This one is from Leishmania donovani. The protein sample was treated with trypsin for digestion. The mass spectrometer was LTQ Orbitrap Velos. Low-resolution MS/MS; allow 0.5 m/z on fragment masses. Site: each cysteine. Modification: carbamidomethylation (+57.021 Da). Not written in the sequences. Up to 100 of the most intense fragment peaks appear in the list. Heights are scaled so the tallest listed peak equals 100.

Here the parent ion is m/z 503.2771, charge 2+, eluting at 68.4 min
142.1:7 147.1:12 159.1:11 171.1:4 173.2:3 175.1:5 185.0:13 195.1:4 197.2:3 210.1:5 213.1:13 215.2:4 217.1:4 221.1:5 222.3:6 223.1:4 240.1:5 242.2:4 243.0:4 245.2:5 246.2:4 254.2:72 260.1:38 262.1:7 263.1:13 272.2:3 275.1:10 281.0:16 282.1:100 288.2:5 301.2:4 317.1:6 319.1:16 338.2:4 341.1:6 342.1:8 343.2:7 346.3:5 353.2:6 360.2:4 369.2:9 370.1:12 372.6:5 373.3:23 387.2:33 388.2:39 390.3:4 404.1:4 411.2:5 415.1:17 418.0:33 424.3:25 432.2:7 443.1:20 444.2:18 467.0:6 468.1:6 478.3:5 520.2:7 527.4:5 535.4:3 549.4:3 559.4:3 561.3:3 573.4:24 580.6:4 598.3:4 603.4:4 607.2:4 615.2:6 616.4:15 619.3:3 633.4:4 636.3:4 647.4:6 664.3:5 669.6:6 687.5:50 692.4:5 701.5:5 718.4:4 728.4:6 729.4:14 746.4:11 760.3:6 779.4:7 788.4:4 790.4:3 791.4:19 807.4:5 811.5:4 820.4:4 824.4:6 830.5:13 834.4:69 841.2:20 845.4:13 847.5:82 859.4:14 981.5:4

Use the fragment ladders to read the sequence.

Precursor at m/z 503.2771 and 2+, hence neutral mass 1004.540 Da.

y ladder, starting at 19.018 for water plus a proton, read from the C-terminus:
y1 147.1: +128.1 = K/Q
y2 260.1: +113.0 = L/I
y3 373.3: +113.2 = L/I
y5 573.4: +200.1 = a gap consistent with A + E, or L/I + S, or T + V
y6 687.5: +114.1 = N
y7 847.5: +160.0 = C(+57.02)
What remains between the final y ion and the whole peptide (MH+)? 158.0 = a gap consistent with A + S, or G + T

b ions: N-terminus first, starting mass one proton (1.007):
b2 159.1: +158.1 = a gap consistent with A + S, or G + T
b3 319.1: +160.0 = C(+57.02)
b5 520.2: +201.1 = a gap consistent with N + S
b6 633.4: +113.2 = L/I
b7 746.4: +113.0 = L/I
b8 859.4: +113.0 = L/I
From the last b ion to the whole peptide (MH+ - H2O): 128.1 = K/Q

b 520.2 plus y 573.4 differs from the neutral mass plus two protons by 87.0 = S

Partial sequence: [158.1]CNSLLL(K/Q). Each L may be isoleucine.

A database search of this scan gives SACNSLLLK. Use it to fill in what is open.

SA accounts for the 158.1 gap (calc. 158.069).
Its calculated mass is 1004.532 Da, and the precursor gives 1004.540.

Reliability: 0.99
Ions assigned: y1 (147.1), b2 (159.1), y2-H2O (242.2), y2 (260.1), b3-H2O (301.2), b3 (319.1), y3 (373.3), y7++ (424.3), b5 (520.2), y5 (573.4), b6-H2O (615.2), b6 (633.4), y6 (687.5), a7 (718.4), b7-H2O (728.4), b7-NH3 (729.4), b7 (746.4), y7-NH3 (830.5), y7 (847.5), b8 (859.4)